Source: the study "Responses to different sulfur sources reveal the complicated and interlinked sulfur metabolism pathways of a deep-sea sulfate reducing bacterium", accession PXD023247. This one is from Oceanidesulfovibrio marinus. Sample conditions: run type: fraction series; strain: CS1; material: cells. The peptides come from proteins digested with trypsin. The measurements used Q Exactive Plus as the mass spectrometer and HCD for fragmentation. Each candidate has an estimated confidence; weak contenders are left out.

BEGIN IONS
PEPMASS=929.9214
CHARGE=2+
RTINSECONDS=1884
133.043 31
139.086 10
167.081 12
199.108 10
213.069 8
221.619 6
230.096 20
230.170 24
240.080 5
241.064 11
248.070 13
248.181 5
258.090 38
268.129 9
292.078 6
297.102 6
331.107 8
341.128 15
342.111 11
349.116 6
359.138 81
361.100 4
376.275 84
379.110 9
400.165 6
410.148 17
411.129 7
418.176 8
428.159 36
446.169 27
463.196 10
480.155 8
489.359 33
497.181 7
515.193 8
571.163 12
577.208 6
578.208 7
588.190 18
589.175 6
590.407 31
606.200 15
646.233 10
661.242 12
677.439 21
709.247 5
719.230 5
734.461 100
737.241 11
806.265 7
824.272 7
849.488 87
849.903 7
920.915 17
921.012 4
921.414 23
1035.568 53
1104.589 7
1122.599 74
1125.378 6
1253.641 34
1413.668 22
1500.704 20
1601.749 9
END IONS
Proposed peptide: C[Carbamidomethyl]PTSC[Carbamidomethyl]MSWDGSTLK[TMT6plex]
How sure: firm, 99%
Calculated mass: 1857.8262 Da | Precursor error: +1.1 ppm | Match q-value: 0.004 | From protein: Dissimilatory-type sulfite reductase subunit alpha (dsrA, A0A6P1ZMT0) | Taxon: Oceanidesulfovibrio marinus | Observed mass: 1857.828 Da | Residues whose order the peaks leave open: none
Peak annotations: a1 = 133.043; internal PT = 199.108; a2 = 230.096; intact tag = 230.170; b2-H2O = 240.080; internal SC[Carbamidomethyl] = 248.070; b2 = 258.090; internal C[Carbamidomethyl]M = 292.078; internal TSC[Carbamidomethyl]-H2O = 331.107; b3-H2O = 341.128; internal TSC[Carbamidomethyl] = 349.116; b3 = 359.138; internal SC[Carbamidomethyl]M-H2O = 361.100; y1 = 376.275; internal SC[Carbamidomethyl]M = 379.110; a4 = 418.176; b4-H2O = 428.159; b4 = 446.169; internal TSC[Carbamidomethyl]M = 480.155; y2 = 489.359; internal PTSC[Carbamidomethyl]M = 577.208; a5 = 578.208; b5-H2O = 588.190; y3 = 590.407; b5 = 606.200; y4 = 677.439; a6 = 709.247; b6-H2O = 719.230; y5 = 734.461; b6 = 737.241; b7-H2O = 806.265; b7 = 824.272; y6 = 849.488; y13²⁺ = 849.903; precursor-H2O²⁺ = 920.915; precursor-NH3²⁺ = 921.414; y7 = 1035.568; y8-H2O = 1104.589; y8 = 1122.599; b9 = 1125.378; y9 = 1253.641; y10 = 1413.668; y11 = 1500.704; y12 = 1601.749